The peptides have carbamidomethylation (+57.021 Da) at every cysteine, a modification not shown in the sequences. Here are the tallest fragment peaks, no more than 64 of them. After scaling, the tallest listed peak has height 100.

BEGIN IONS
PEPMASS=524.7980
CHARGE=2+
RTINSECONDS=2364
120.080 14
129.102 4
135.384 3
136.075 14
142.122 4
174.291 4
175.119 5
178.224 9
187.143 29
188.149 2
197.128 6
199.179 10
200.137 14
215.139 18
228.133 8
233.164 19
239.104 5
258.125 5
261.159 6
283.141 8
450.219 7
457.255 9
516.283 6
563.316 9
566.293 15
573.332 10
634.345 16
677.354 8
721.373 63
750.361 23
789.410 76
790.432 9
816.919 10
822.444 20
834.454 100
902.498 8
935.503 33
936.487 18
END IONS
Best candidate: LTLSALDSTK - 99%
Elemental formula: C45H81N11O17
Calculated mass: 1047.5812 Da
Error: +0.2 ppm
Intensity explained: 45%
Bond coverage: 5 of 9
Residues the ladder does not order: A5-L6, D7-K10
Assignments:
mz,ion
834.454,y8
721.373,y7
935.503,y9
187.143,a2
215.139,b2
634.345,y6
450.219,y4
516.283,parent-NH3²⁺
197.128,b2-H2O
129.102,y1-H2O

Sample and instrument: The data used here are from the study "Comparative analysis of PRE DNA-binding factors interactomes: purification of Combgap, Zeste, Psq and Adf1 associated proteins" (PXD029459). Sample: Drosophila melanogaster. Sample conditions: strain: S2 cells; material: nuclear extract; extract: immunoprecipitation eluate. Proteins were digested with trypsin. Instrument | Orbitrap Fusion Lumos.